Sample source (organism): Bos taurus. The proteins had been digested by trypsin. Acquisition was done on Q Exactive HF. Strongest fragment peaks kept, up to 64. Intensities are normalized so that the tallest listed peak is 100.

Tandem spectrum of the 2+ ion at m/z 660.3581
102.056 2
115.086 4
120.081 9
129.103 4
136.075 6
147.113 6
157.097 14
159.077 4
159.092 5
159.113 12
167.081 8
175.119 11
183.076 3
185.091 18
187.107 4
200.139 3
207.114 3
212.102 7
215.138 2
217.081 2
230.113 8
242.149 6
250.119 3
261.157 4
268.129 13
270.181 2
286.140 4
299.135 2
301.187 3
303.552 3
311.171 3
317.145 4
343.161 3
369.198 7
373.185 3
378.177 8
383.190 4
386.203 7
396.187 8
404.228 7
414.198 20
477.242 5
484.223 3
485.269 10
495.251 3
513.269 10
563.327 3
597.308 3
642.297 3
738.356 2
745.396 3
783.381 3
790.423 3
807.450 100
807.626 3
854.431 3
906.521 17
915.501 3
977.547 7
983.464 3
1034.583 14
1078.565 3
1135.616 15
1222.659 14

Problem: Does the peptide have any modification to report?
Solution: No, there is none to report.

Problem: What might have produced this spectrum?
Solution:
- PSTGAVPFQFLR (confidence 0.99)

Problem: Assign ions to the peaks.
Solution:
- imm F, 120.081
- a2, 157.097
- TG internal, 159.077
- b2-H2O, 167.081
- y1, 175.119
- b2, 185.091
- TGA-H2O internal, 212.102
- TGA internal, 230.113
- FL internal, 261.157
- b3-H2O, 268.129
- b3, 286.140
- STGA internal, 317.145
- b4, 343.161
- PFQ internal, 373.185
- a5, 386.203
- b5-H2O, 396.187
- y6(2+), 404.228
- b5, 414.198
- a6, 485.269
- b6-H2O, 495.251
- b6, 513.269
- y4, 563.327
- y6-NH3, 790.423
- y6, 807.450
- y7, 906.521
- y8, 977.547
- y9, 1034.583
- y10, 1135.616
- y11, 1222.659

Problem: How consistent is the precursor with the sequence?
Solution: m/z calculated: 660.3590. Resulting error: -1.3 ppm.